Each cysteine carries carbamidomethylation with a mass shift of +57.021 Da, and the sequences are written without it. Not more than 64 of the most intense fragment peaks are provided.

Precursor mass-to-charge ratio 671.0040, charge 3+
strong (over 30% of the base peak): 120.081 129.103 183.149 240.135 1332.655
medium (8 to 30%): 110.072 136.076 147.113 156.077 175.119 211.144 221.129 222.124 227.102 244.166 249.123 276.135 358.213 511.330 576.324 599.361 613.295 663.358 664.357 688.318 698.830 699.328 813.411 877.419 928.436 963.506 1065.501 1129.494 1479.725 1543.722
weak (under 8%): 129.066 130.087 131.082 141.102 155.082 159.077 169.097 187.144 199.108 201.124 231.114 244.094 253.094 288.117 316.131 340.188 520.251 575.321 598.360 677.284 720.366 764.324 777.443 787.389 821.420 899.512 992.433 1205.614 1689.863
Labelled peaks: 175.119 [y1 +R], 764.324 [y6], 877.419 [y7 +L], 992.433 [y8 +D], 1129.494 [y9 +H], 698.830 [y12^2 +PGI], 1543.722 [y13 +F], 1689.863 [b15], 613.295 [y5-CH4SO], 813.411 [y7-CH4SO], 928.436 [y8-CH4SO], 1065.501 [y9-CH4SO], 1332.655 [y12-CH4SO], 1479.725 [y13-CH4SO], 240.135 [b2-H2O], 169.097 [b3-H2O^2], 358.213 [int PIF], 520.251 [int PGIHD], 110.072 [immonium H], 120.081 [immonium F], 699.328 [y12^2 M+1]
Hits:
#1 EKPIFPGIHDLSPEEM[Oxidation]R: almost certain, 99%
Modifications: oxidation on M16; Chemical formula: C89H139N23O28S; Calculated monoisotopic mass: 2009.9881 Da; Mass error: +1.0 ppm; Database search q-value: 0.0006; Precursor neutral mass: 2009.990 Da

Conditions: The study covers Spodoptera frugiperda and Trichoplusia ni. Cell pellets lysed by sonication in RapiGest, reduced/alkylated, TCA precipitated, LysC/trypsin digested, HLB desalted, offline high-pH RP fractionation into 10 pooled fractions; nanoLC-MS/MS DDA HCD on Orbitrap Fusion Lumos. Experimental condition: strain: Sf21; material: cells; extract: tryptic peptides, high pH reversed-phase prefractionated; method: MaxQuant Andromeda peak list, HCD FTMS. Protein digestion was performed with trypsin. Fragment peaks have been charge-reduced to 1+ wherever their charge could be determined.